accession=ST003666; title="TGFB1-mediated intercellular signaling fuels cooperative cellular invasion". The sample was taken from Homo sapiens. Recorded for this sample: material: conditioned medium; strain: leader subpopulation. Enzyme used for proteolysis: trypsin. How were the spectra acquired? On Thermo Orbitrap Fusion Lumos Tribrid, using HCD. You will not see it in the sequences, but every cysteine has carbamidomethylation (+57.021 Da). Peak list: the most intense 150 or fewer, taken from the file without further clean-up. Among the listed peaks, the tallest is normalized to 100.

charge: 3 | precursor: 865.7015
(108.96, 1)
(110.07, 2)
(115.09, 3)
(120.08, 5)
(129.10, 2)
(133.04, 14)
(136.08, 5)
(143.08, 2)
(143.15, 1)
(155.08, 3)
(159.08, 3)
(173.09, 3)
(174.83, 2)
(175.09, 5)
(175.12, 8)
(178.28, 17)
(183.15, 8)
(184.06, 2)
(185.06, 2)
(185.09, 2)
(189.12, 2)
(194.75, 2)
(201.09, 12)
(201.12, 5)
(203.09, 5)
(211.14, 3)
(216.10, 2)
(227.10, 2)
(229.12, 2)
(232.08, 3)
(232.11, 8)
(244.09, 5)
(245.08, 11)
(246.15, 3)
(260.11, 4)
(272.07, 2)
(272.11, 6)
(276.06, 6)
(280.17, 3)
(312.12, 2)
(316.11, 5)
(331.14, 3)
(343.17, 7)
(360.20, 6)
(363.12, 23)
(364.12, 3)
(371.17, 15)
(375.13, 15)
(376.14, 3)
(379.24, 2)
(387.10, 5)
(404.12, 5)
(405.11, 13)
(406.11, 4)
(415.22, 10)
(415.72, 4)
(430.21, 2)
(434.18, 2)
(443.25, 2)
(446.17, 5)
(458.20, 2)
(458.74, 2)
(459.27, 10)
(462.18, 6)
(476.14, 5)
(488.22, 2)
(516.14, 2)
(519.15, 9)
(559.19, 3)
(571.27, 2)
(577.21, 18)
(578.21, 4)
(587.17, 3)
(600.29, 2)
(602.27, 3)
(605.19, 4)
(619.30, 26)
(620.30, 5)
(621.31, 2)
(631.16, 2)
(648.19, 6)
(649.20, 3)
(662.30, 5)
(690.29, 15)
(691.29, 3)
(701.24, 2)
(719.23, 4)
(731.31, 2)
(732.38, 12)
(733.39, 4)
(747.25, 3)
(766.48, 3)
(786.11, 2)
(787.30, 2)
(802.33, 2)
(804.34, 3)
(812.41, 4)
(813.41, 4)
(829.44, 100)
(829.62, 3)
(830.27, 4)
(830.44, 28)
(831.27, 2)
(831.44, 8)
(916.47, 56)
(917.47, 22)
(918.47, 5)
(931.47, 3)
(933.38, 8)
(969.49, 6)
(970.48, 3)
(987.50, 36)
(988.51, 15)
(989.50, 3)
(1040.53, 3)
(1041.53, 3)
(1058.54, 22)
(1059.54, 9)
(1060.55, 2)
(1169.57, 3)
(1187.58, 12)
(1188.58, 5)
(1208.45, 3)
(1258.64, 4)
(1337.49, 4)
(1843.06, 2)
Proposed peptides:
  MACVDINECDEAEAASPLCVNAR | firm, 99%
Calculated monoisotopic mass: 2594.0869 Da | Precursor error: -1.6 ppm | Matched intensity: 84% | Cleavages seen: 20 of 22 | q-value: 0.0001 | Species: Homo sapiens | Observed mass: 2594.083 Da
Labelled peaks:
mz,ion
115.09,int. AA-CO
133.04,imm(C(cam))
143.08,int. AA
159.08,int. AS
173.09,int. EA-CO
175.09,a2
175.12,y1
183.15,int. PL-CO
185.09,int. SP
201.09,int. EA
201.12,int. DI-CO
203.09,b2
211.14,int. PL
216.10,int. NE-CO
229.12,int. DI
232.08,int. AC
232.11,int. CV-CO
244.09,int. NE
245.08,int. DE
246.15,y2
260.11,int. CV
276.06,int. CD
316.11,int. DEA
331.14,int. ACV
343.17,y3-NH3
360.20,y3
363.12,b3
364.12,b3+i
371.17,int. PLC
375.13,int. CVD
376.14,int. CVD+i
387.10,int. ECD-H2O
404.12,int. NEC
405.11,int. ECD
406.11,int. ECD+i
415.22,y7²⁺
415.72,y7²⁺+i
446.17,int. ACVD
458.20,int. SPLC
458.74,y8²⁺
459.27,y4
462.18,b4
476.14,int. CDEA
488.22,int. CVDI
519.15,int. NECD
577.21,b5
578.21,b5+i
602.27,y5-NH3
619.30,y5
620.30,y5+i
662.30,a6
690.29,b6
691.29,b6+i
732.38,y6
733.39,y6+i
804.34,b7
812.41,y7-NH3
813.41,y7-NH3+i
829.44,y7
830.44,y7+i
831.44,y7+2i
916.47,y8
917.47,y8+i
918.47,y8+2i
933.38,b8
969.49,y9-H2O
970.48,y9-NH3
987.50,y9
988.51,y9+i
1040.53,y10-H2O
1041.53,y10-H2O+i
1058.54,y10
1059.54,y10+i
1060.55,y10+2i
1169.57,y11-H2O
1187.58,y11
1188.58,y11+i
1208.45,b10
1337.49,b11